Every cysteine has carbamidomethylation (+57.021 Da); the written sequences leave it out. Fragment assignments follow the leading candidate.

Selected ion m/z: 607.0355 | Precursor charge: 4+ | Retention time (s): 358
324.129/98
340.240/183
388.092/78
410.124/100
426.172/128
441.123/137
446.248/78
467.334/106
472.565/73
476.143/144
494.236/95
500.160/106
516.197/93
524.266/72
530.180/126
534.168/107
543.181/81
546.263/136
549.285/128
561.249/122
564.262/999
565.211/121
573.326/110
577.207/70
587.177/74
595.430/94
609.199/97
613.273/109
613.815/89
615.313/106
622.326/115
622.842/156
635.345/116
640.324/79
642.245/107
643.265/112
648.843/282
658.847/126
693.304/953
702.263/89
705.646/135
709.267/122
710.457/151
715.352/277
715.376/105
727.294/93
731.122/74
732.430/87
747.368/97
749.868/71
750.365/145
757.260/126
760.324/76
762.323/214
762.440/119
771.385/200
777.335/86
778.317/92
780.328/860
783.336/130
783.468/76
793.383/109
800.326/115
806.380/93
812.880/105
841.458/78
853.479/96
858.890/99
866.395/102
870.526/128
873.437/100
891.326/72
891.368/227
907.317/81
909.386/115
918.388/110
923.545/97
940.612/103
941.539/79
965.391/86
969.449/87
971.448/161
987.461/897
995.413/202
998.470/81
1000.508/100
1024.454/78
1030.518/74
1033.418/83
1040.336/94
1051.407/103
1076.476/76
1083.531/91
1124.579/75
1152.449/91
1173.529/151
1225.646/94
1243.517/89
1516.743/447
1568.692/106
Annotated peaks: y6 at 564.262, y7 at 693.304, y8 at 780.328, y9 at 909.386, b4 at 467.334, b5 at 595.430, b6 at 710.457, b11++ at 622.326, b13++ at 715.352, b14 at 1516.743, y8-H2O at 762.323, y9-H2O at 891.368, b11-H2O at 1225.646, b11-NH3++ at 613.815, b12-H2O++ at 648.843, b14-H2O++ at 749.868, b14-NH3++ at 750.365
Candidate: KKPIKDTESTDADSESEGDSTGK
Est. probability: 90%
Competing matches: nothing close
Molecular formula: C97H161N27O45 | Mass error: -0.4 ppm | Explained intensity: 36% | Bonds covered: 9 of 22 | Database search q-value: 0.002 | Source protein: Cylicin-1 (Cylc1, A0A1B0GR13) | Neutral mass: 2424.113 Da | Residues whose order the peaks leave open: K1-I4, T7-D11, A12-D13, G18-K23

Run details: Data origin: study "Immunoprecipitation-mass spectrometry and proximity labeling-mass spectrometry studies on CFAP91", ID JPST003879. Sample organism: Mus musculus. Conditions of this sample: method: nanoLC-MS/MS, timsTOF Pro. The proteins were cleaved with trypsin.